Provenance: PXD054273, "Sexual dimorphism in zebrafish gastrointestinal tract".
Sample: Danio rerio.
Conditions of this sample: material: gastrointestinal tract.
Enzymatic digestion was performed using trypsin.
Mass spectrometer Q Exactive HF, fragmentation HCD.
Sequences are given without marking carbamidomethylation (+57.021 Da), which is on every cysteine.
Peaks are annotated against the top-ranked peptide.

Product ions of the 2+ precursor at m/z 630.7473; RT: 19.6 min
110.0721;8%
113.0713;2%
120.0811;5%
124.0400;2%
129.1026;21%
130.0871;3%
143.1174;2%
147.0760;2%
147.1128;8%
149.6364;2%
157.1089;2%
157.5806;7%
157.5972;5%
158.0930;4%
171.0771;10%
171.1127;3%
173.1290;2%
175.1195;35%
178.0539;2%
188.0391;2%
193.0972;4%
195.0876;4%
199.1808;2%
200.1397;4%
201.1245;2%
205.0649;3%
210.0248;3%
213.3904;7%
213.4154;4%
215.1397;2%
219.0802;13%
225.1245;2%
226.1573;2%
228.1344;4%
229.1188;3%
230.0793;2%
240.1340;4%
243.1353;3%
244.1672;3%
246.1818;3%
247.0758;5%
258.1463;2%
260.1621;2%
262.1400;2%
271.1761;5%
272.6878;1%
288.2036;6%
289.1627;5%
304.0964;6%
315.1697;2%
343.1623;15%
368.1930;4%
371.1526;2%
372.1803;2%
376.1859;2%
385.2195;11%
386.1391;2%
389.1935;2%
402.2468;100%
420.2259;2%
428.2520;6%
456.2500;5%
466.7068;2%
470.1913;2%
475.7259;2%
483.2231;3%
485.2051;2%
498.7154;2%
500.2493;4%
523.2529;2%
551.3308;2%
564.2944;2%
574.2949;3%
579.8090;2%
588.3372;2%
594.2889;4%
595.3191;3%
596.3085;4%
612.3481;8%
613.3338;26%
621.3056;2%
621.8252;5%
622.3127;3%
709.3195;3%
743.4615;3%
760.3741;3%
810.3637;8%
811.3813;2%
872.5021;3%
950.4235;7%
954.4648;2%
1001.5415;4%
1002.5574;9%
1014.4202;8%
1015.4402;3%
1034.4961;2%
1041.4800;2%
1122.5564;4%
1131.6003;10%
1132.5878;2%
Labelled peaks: 147.1128: y1 +K | 262.1400: y2 +D | 376.1859: y3 +N | 523.2529: y4 +F | 594.2889: y5 +A | 709.3195: y6 +D | 810.3637: y7 +T | 1014.4202: y9 +GM(+15.99) | 247.0758: b2 +DM | 304.0964: b3 +G | 129.1026: y1-H2O | 130.0871: y1-NH3 | 950.4235: y9-CH4SO | 219.0802: a2 | 120.0811: imm(F)
Possible identities:
- DMGM(+15.99)TDAFNDK	0.90
Modified residues: oxidation on M4 | Precursor mass error: +0.2 ppm | Explained intensity: 18% | Cleavages seen: 9 of 10 | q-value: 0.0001 | From protein: Alpha-1-antitrypsin precursor (serpina1, Q5SPJ4) | Protein positions: 341-351 | Taxon: Danio rerio | Stretches of unproven order: D1-M2